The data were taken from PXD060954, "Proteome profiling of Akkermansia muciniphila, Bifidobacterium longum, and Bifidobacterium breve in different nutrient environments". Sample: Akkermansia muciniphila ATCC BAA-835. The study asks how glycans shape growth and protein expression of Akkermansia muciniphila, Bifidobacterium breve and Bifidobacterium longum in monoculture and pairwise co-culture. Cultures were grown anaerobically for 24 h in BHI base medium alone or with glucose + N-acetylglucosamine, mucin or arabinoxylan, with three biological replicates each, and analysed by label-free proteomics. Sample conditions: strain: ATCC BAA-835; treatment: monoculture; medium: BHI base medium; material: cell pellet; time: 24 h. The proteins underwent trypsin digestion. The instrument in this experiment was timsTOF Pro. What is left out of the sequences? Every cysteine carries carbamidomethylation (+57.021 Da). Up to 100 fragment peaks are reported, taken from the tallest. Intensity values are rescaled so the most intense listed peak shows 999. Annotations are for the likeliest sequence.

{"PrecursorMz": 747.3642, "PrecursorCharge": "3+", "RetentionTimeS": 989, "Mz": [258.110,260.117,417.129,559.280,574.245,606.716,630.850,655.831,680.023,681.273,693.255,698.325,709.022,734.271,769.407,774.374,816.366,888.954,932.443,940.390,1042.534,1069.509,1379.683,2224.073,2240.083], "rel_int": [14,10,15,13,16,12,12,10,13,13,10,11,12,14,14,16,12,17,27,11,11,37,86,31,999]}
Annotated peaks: 2240.08 -> precursor, 1379.68 -> b12, 1069.51 -> y9, 932.44 -> y8, 888.95 -> y15-H2O++, 574.25 -> b5, 774.37 -> y6, 769.41 -> y13++, 709.02 -> y18+++, 816.37 -> b7, 1042.53 -> b9
Proposed sequence: DSDKQEILLEHASPELMER
Certainty: 90%
Other candidates: n/a
PTMs: none
Matched intensity: 87%
Cleavages seen: 9 of 18
Organism: Akkermansia muciniphila
Order taken from the database: S2-Q5, P14-R19